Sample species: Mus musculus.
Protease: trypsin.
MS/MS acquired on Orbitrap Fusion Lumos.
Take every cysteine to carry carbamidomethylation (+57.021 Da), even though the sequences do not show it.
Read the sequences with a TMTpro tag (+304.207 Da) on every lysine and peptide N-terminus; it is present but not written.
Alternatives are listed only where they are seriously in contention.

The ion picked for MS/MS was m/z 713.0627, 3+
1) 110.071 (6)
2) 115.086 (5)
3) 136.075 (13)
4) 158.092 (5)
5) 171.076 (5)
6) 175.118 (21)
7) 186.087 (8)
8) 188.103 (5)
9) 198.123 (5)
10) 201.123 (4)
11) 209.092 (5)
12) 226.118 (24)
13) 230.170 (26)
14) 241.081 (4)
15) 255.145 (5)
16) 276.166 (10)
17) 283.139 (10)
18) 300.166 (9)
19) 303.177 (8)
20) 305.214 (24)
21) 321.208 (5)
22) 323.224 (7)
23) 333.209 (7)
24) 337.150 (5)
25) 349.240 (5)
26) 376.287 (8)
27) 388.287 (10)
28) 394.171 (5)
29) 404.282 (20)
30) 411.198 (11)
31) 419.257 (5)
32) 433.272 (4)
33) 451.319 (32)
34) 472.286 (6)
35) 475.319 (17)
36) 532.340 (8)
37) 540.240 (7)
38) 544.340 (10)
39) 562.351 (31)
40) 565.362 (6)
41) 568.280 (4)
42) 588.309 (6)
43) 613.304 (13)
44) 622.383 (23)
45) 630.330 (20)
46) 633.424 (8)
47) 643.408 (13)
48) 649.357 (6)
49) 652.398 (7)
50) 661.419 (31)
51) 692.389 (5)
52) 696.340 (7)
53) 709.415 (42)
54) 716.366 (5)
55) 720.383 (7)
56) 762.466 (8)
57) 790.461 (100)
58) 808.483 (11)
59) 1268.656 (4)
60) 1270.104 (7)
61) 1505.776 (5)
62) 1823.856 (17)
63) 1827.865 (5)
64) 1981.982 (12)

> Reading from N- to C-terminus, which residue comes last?
That is lysine (K).

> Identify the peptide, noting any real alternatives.
1) VASVEPQGQEVSGNK [confident, 99%]

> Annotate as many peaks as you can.
158.09 -> internal QG-CO, 186.09 -> internal QG, 198.12 -> internal PQ-CO, 226.12 -> internal PQ, 283.14 -> internal PQG, 305.21 -> cleaved tag, 376.29 -> a1+, 404.28 -> b1+, 411.20 -> internal PQGQ, 451.32 -> y1+, 475.32 -> b2+, 540.24 -> internal PQGQE, 544.34 -> b3-H2O+, 562.35 -> b3+, 565.36 -> y2+, 622.38 -> y3+, 633.42 -> a4+, 643.41 -> b4-H2O+, 661.42 -> b4+, 692.39 -> y4-NH3+, 709.42 -> y4+, 762.47 -> a5+, 790.46 -> b5+, 808.48 -> y5+

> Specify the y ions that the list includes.
y1, y2, y3, y4 and y5.